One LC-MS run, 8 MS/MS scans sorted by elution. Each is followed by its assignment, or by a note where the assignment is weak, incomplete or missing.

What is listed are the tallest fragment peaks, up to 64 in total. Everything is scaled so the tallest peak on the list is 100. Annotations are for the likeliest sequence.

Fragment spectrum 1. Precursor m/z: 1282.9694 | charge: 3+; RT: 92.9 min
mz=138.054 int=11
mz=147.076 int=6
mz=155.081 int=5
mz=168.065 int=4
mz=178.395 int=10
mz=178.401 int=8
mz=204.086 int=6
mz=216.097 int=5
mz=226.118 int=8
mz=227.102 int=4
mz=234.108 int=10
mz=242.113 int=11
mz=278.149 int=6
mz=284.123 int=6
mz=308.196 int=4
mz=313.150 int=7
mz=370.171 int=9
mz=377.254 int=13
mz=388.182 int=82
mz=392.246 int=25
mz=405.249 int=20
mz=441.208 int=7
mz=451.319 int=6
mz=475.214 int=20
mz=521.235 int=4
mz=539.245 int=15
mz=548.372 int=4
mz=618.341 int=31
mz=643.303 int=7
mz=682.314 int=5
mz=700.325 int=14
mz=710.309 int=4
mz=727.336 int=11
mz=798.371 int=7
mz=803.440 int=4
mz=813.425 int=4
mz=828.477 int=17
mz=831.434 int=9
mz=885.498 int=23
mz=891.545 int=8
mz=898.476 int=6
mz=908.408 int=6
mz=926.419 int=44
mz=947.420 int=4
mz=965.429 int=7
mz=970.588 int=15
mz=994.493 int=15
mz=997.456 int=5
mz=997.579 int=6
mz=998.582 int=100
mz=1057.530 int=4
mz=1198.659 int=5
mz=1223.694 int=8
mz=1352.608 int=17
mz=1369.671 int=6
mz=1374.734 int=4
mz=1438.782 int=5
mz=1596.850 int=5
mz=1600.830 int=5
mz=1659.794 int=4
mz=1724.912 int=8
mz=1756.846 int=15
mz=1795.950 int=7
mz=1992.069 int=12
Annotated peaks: y1 at 147.076; y2 at 234.108; y4 at 388.182; y5 at 475.214; y7 at 643.303; y8 at 700.325; y10 at 926.419; y11 at 997.456; y15 at 1352.608; y18 at 1659.794; y19 at 1756.846; b1 at 392.246; b3 at 618.341; b5 at 828.477; b6 at 885.498; b7 at 998.582; b9 at 1223.694; b11 at 1438.782; b13 at 1596.850; b14 at 1724.912; b15 at 1795.950; y2-H2O at 216.097; y4-H2O at 370.171; y8-H2O at 682.314; y10-H2O at 908.408; b17-H3PO4 at 1992.069; a7 at 970.588; int(GP) at 155.081; int(PQ) at 226.118; int(PE) at 227.102; int(SPG) at 242.113; int(PEG) at 284.123; int(PPI) at 308.196; int(PQS) at 313.150; int(PPPI) at 405.249; int(PQSQ) at 441.208; int(PEGPAS) at 539.245
Top hit: [+304.2071]-SPEPLGLPQSQSAQALT[+79.9663]PPPIPNGSAPEGPASPGSQ with an M+1 precursor
Probability: 99%
Calculated mass: 3844.8845 Da
Neutral mass: 3845.886 Da (M+1 peak)

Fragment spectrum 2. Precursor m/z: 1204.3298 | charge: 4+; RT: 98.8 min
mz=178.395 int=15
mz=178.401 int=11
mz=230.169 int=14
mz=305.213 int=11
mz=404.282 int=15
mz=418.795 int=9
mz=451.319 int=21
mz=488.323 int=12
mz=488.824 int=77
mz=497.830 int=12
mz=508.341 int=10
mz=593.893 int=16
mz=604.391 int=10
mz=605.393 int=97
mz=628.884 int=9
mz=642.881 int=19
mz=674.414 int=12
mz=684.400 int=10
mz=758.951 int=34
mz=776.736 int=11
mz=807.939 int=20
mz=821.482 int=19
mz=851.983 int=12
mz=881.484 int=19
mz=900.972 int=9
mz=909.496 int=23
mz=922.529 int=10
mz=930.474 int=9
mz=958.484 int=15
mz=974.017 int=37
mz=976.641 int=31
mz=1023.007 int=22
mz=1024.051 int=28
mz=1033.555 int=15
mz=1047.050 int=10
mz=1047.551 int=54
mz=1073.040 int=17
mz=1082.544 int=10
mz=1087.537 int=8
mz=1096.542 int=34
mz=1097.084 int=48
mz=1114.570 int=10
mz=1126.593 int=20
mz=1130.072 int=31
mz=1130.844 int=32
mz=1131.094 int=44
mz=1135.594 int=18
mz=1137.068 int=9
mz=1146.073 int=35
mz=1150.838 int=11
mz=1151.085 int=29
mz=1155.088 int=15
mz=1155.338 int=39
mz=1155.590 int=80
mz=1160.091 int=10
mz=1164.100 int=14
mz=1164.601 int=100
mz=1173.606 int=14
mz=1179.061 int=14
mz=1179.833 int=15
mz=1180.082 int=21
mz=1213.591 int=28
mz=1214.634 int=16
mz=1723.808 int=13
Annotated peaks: y1 at 451.319; y2 at 508.341; y3 at 605.393; y10++ at 930.474; y13++ at 1073.040; b1 at 404.282; b2++ at 418.795; b6++ at 642.881; b9++ at 807.939; b11++ at 900.972; b12++ at 958.484; b13++ at 1023.007; b14++ at 1096.542; b15++ at 1146.073; y4-H3PO4 at 674.414; y5-H3PO4 at 821.482; y6-H3PO4 at 922.529; y8-H3PO4 at 1214.634; y10-H3PO4++ at 881.484; y13-H3PO4++ at 1024.051; y16-H3PO4++ at 1213.591; b4-H3PO4 at 976.641; b4-H3PO4++ at 488.824; b6-H3PO4++ at 593.893; b7-H2O++ at 684.400; b9-H3PO4++ at 758.951; b11-H3PO4++ at 851.983; b12-H3PO4++ at 909.496; b13-H3PO4++ at 974.017; b14-H3PO4++ at 1047.551; b14-H2O++ at 1087.537; b15-H3PO4++ at 1097.084; b15-H2O++ at 1137.068; precursor-H3PO4++++ at 1179.833; whole tag at 305.213; precursor-H3PO4++++ isotope at 1180.082
Top hit: [+304.2071]-VK[+304.2071]AS[+79.9663]PITNDGEDEFVPS[+79.9663]DGLDK[+304.2071]DEYTFS[+79.9663]PGK[+304.2071]
Probability: 95%
Calculated mass: 4813.2848 Da
Neutral mass: 4813.290 Da

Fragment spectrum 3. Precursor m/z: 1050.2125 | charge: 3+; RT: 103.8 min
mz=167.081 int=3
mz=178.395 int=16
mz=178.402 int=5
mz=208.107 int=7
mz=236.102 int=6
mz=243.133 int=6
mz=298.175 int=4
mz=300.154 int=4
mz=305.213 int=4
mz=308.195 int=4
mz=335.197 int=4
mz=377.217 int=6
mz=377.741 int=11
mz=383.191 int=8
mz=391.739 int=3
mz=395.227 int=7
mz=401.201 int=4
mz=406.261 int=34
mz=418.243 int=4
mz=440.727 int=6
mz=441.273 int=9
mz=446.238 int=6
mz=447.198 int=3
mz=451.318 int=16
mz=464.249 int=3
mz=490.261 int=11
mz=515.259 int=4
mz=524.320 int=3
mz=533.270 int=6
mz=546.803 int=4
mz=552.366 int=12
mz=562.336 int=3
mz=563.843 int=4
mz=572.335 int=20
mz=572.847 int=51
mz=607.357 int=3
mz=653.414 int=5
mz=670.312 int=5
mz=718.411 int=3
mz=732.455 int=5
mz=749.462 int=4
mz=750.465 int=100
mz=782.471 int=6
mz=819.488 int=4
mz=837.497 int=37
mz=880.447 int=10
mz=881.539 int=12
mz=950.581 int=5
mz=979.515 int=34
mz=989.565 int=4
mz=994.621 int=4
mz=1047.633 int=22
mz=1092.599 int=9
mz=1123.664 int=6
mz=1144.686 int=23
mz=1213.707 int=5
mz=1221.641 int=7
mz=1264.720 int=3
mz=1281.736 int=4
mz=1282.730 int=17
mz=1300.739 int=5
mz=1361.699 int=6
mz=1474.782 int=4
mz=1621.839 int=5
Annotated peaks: y1 at 451.318; y2 at 552.366; y3 at 653.414; y4 at 750.465; y5 at 837.497; y6 at 950.581; y7 at 1047.633; y7++ at 524.320; y8 at 1144.686; y8++ at 572.847; b1 at 406.261; b3 at 670.312; b5 at 880.447; b6 at 979.515; b7 at 1092.599; b8 at 1221.641; b12 at 1621.839; y4-H2O at 732.455; y5-H2O at 819.488; y8-H2O++ at 563.843; y9-H3PO4 at 1213.707; y9-H3PO4++ at 607.357; y10-H3PO4 at 1300.739; b3-H3PO4 at 572.335; b5-H3PO4 at 782.471; b6-H3PO4 at 881.539; b7-H3PO4 at 994.621; b8-H3PO4 at 1123.664; b10-H3PO4 at 1281.736; b10-H2O at 1361.699; b11-H2O at 1474.782; int(LE) at 243.133; int(PLS) at 298.175; int(LEG) at 300.154; int(PPL) at 308.195; int(PPLS) at 395.227; int(LEGT) at 401.201; whole tag at 305.213; b10-H3PO4 isotope at 1282.730
Top hit: [+304.2071]-TPS[+79.9663]PLVLEGTIEQSS[+79.9663]PPLSPTTK[+304.2071] with an M+1 precursor
Probability: 95%
Calculated mass: 3146.6050 Da
Neutral mass: 3147.616 Da (M+1 peak)

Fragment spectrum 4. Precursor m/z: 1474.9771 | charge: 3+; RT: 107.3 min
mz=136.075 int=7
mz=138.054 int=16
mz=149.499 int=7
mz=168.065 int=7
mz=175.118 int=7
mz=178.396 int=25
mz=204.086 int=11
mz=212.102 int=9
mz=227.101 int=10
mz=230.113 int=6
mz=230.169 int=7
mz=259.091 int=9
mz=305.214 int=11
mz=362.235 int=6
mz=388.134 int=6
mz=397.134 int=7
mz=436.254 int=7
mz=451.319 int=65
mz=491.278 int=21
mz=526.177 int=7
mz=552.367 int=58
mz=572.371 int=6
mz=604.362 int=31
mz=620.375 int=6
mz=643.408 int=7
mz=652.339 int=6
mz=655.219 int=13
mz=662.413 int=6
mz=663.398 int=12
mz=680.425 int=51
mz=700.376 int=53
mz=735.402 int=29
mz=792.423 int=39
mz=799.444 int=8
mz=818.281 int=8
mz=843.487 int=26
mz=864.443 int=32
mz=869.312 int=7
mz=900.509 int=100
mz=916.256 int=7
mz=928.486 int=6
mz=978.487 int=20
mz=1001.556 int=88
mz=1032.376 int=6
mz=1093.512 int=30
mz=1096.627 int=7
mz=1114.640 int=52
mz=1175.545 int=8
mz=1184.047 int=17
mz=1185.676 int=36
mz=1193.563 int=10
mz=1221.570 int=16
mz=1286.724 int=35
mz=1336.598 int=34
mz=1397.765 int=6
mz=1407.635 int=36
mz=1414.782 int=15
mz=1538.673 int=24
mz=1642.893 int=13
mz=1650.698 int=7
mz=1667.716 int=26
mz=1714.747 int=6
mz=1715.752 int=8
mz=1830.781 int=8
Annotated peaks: y1 at 451.319; y2 at 552.367; y3 at 680.425; y4 at 843.487; y5 at 900.509; y6 at 1001.556; y7 at 1114.640; y8 at 1185.676; y9 at 1286.724; y10 at 1414.782; y12 at 1642.893; b1 at 362.235; b2 at 491.278; b3 at 604.362; b4 at 735.402; b5 at 864.443; b6 at 978.487; b7 at 1093.512; b8 at 1221.570; b9 at 1336.598; b10 at 1407.635; b11 at 1538.673; b12 at 1667.716; b13 at 1830.781; y3-H2O at 662.413; y3-NH3 at 663.398; y7-H2O at 1096.627; y10-NH3 at 1397.765; b12-NH3 at 1650.698; int(QT-H2O) at 212.102; int(QT) at 230.113; int(EE) at 259.091; int(EEE) at 388.134; Y immonium at 136.075; whole tag at 305.214
Top hit: [+304.2071]-GELMENDQDAMEYS[+79.9663]S[+79.9663]EEEEVDLQTALTGYQTK[+304.2071] with an M+1 precursor
Probability: 90%
Calculated mass: 4420.9026 Da
Neutral mass: 4421.909 Da (M+1 peak)

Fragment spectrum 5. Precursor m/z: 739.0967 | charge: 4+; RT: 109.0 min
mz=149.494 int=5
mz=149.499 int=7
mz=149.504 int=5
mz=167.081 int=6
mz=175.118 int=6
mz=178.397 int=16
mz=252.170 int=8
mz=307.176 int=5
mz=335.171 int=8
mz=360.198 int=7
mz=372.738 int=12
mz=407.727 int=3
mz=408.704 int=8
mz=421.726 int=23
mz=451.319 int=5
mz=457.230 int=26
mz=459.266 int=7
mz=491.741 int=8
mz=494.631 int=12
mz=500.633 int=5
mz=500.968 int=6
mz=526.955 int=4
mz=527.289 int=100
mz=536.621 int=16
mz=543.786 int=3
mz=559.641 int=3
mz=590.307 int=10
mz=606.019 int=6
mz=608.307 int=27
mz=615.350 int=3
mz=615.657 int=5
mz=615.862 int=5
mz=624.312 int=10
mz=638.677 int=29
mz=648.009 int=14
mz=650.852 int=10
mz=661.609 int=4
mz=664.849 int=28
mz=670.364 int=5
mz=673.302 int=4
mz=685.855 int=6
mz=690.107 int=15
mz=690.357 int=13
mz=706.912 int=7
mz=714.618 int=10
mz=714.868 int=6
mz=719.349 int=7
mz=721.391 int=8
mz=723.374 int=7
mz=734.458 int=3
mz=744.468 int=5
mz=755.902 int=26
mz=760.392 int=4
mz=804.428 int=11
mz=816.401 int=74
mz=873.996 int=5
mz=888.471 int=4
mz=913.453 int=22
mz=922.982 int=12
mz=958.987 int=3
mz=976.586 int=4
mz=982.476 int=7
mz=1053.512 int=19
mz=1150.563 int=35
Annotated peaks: y1 at 175.118; y3 at 360.198; y4 at 459.266; y5 at 590.307; y6 at 719.349; y7 at 816.401; y7++ at 408.704; y8 at 913.453; y8++ at 457.230; y12++ at 673.302; b4++ at 421.726; b6++ at 543.786; b7++ at 608.307; b8++ at 664.849; b9++ at 721.391; y9-H3PO4 at 982.476; y9-H3PO4++ at 491.741; y10-H3PO4 at 1053.512; y11-H3PO4 at 1150.563; y12-H3PO4++ at 624.312; b4-H3PO4 at 744.468; b4-H3PO4++ at 372.738; b8-H3PO4++ at 615.862; b10-H3PO4++ at 755.902; b11-H3PO4++ at 804.428; b13-H3PO4++ at 888.471
Top hit: [+304.2071]-LTRS[+79.9663]PFEIIS[+79.9663]PPAS[+79.9663]PPEMVGQR
Probability: 85%
Lower-ranked matches: [+304.2071]-LT[+79.9663]RSPFEIIS[+79.9663]PPAS[+79.9663]PPEMVGQR (10%)
Calculated mass: 2952.3584 Da
Neutral mass: 2952.358 Da

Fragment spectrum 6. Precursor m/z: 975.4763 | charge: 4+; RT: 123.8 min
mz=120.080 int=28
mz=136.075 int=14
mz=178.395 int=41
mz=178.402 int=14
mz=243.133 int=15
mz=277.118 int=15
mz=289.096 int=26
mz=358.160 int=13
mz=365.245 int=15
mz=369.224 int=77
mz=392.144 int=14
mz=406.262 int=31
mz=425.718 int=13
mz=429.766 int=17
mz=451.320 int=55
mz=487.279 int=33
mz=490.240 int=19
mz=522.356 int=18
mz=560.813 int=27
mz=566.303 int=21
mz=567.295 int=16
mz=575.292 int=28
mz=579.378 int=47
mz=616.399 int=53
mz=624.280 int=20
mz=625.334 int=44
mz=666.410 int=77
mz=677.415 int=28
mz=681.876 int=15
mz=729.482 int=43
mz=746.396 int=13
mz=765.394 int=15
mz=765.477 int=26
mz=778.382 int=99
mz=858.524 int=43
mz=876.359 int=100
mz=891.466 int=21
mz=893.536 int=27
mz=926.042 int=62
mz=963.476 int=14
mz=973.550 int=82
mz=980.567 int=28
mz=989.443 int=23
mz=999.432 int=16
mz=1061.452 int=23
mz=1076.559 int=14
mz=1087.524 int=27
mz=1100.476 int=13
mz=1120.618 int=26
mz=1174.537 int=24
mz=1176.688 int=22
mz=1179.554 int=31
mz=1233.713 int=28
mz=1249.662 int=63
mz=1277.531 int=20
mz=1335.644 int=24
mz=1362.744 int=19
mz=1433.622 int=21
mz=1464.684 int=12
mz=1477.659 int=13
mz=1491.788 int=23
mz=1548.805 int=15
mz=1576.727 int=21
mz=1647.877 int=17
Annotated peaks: y1 at 451.320; y2 at 522.356; y3 at 579.378; y4 at 666.410; y5 at 765.477; y7 at 893.536; y8 at 980.567; y10 at 1176.688; y11 at 1233.713; b6 at 1061.452; b7 at 1174.537; b10 at 1477.659; b11 at 1576.727; b6-H3PO4 at 963.476; b7-H3PO4 at 1076.559; Y immonium at 136.075
Top hit: [+304.2071]-SLS[+79.9663]EMEIGM[+15.9949]VVGGPEASAAATGGYGPVSGAVSGAK[+304.2071]
Probability: 75%
Lower-ranked matches: [+304.2071]-S[+79.9663]LSEMEIGM[+15.9949]VVGGPEASAAATGGYGPVSGAVSGAK[+304.2071] (15%)
Neutral mass: 3897.876 Da

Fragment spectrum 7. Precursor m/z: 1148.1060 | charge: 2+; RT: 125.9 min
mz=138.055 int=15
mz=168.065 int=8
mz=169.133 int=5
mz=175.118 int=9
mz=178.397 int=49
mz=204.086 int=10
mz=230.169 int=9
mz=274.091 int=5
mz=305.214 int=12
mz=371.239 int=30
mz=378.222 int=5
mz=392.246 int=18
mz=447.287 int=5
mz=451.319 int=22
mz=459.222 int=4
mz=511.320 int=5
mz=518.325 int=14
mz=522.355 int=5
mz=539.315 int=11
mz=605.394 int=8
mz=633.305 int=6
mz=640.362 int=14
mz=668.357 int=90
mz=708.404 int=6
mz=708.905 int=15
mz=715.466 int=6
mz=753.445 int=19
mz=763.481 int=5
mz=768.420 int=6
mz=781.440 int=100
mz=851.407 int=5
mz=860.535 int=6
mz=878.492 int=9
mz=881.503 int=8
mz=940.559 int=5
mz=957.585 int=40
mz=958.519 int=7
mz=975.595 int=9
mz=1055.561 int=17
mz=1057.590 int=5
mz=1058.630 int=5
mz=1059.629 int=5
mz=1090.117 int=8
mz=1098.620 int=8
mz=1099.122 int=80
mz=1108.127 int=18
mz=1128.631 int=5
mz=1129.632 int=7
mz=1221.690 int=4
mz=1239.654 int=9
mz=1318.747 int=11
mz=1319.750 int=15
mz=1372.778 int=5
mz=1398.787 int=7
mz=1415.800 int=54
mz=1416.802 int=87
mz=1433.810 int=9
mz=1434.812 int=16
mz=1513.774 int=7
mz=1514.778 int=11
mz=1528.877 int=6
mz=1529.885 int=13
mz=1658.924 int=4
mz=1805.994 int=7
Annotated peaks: y1 at 175.118; y3 at 371.239; y8 at 958.519; y9 at 1055.561; y13 at 1513.774; b1 at 392.246; b2 at 539.315; b3 at 668.357; b4 at 781.440; b5 at 878.492; b8 at 1239.654; y5-H2O at 633.305; y7-H3PO4 at 763.481; y8-H3PO4 at 860.535; y9-H3PO4 at 957.585; y10-H3PO4 at 1058.630; y11-H3PO4 at 1221.690; y12-H3PO4 at 1318.747; y13-H3PO4 at 1415.800; y13-H3PO4++ at 708.404; y14-H3PO4 at 1528.877; a2 at 511.320; a3 at 640.362; a4 at 753.445; precursor-H3PO4++ at 1098.620; int(PPYT) at 459.222; whole tag at 305.214; y13-H3PO4++ isotope at 708.905; y10-H3PO4 isotope at 1059.629; precursor-H3PO4++ isotope at 1099.122; y12-H3PO4 isotope at 1319.750; y13-H3PO4 isotope at 1416.802; y13 isotope at 1514.778; y14-H3PO4 isotope at 1529.885
Top hit: [+304.2071]-SFELPPYTPPPILS[+79.9663]PVR with an M+1 precursor
Probability: 90%
Calculated mass: 2293.2084 Da
Neutral mass: 2294.197 Da (M+1 peak)

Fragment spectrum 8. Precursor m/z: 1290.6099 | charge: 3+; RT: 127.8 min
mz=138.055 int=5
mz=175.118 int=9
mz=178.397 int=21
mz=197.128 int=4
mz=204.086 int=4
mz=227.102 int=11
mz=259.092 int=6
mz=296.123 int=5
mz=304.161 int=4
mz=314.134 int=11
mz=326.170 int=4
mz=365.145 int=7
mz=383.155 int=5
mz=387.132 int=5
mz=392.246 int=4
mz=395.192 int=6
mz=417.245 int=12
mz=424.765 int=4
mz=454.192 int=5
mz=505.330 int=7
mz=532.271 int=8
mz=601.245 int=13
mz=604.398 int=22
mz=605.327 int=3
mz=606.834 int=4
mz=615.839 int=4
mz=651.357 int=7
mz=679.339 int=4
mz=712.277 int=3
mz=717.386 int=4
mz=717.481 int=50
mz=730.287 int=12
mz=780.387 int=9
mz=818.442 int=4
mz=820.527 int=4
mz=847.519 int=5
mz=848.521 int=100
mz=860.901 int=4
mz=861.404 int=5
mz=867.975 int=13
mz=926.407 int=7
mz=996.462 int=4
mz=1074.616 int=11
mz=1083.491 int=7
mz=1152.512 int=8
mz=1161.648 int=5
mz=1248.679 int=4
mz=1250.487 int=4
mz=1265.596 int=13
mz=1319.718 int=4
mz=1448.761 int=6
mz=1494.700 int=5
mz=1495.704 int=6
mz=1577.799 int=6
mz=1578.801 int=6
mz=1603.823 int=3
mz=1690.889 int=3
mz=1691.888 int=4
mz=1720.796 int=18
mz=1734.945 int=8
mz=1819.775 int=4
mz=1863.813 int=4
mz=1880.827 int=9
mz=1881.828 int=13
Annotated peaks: y1 at 175.118; y2 at 304.161; y3 at 417.245; y4 at 532.271; y5 at 679.339; y6 at 780.387; y8 at 996.462; y9 at 1083.491; y10 at 1250.487; b1 at 392.246; b2 at 505.330; b3 at 604.398; b4 at 717.481; b5 at 848.521; b7 at 1074.616; b8 at 1161.648; b9 at 1248.679; b10 at 1319.718; b11 at 1448.761; b12 at 1577.799; b13 at 1690.889; y10-H3PO4 at 1152.512; y11-H3PO4 at 1265.596; y13-H3PO4 at 1494.700; y15-H3PO4 at 1720.796; y15-H3PO4++ at 860.901; y16-H3PO4 at 1880.827; a5 at 820.527; int(PE) at 227.102; int(EE) at 259.092; int(PES-H2O) at 296.123; int(PES) at 314.134; int(C[+57.0215]PE) at 387.132; int(PESSAE) at 601.245; y15-H3PO4++ isotope at 861.404; y13-H3PO4 isotope at 1495.704; b12 isotope at 1578.801; b13 isotope at 1691.888; y16-H3PO4 isotope at 1881.828
Top hit: [+304.2071]-SLVLMPESSAEEITVC[+57.0215]PETQLS[+79.9663]SSETFDLER with an M+1 precursor
Probability: 95%
Calculated mass: 3867.8008 Da
Neutral mass: 3868.808 Da (M+1 peak)

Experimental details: Species of origin: Homo sapiens. The protease here was trypsin. Fragmentation by HCD; spectra measured on Orbitrap Fusion Lumos.